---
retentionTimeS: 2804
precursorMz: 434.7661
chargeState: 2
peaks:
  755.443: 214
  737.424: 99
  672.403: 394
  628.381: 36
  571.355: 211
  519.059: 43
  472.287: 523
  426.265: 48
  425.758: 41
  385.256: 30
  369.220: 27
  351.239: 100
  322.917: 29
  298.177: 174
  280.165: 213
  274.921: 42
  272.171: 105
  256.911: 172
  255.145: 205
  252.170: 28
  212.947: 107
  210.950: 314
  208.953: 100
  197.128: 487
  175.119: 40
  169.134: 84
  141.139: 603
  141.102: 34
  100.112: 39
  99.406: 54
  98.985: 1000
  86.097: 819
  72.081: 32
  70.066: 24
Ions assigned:
ion	m/z
y1 +R	175.119
y3 +PL	385.256
y4 +S	472.287
y5 +V	571.355
y7 +PS	755.443
b3 +IPS	298.177
y7-H2O	737.424
y7-H2O++	369.220
b3-H2O	280.165
parent-H2O++	425.758
immonium P	70.066
immonium V	72.081
immonium L/I	86.097
Proposed peptides:
* IPSVSPLR | 90%
* IPSVSLPR | 5%
The order of two neighbouring residues is in doubt.
Elemental formula: C39H69N11O11; Precursor error: -0.2 ppm; Share of listed intensity explained: 38%; Bond coverage: 5 of 7; Neutral mass: 867.518 Da; Order not fixed by the main ion series: P2-S3, P6-L7

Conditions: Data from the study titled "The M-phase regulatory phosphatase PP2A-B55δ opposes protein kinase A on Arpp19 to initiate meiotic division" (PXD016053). The origin of the sample is Xenopus laevis. The proteins had been digested by trypsin. Note that the instrument was Q Exactive Plus.